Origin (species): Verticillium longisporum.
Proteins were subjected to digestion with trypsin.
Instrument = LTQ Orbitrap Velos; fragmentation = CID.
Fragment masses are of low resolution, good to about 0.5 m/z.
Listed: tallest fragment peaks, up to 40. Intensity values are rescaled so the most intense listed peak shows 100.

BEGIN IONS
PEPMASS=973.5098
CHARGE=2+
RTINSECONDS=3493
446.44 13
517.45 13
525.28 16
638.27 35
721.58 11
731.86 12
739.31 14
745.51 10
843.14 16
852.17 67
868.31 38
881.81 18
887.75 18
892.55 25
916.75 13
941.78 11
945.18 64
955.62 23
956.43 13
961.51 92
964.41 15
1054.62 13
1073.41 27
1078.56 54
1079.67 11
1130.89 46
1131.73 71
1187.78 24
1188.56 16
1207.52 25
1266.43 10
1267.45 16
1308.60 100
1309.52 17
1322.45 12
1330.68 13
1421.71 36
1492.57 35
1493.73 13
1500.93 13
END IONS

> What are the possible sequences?
  GGEPIALTEGEFEVASVLK - high, 99%

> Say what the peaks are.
[(517.45, "y5"), (745.51, "y7"), (892.55, "y8"), (1078.56, "y10"), (1207.52, "y11"), (1308.60, "y12"), (1421.71, "y13"), (1492.57, "y14"), (852.17, "y16^2"), (916.75, "y17^2"), (945.18, "y18^2"), (525.28, "b6"), (638.27, "b7"), (739.31, "b8"), (868.31, "b9"), (1330.68, "b13"), (964.41, "precursor-18^2"), (1079.67, "y10 iso1"), (1309.52, "y12 iso1"), (1493.73, "y14 iso1")]

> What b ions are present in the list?
b6, b7, b8, b9 and b13.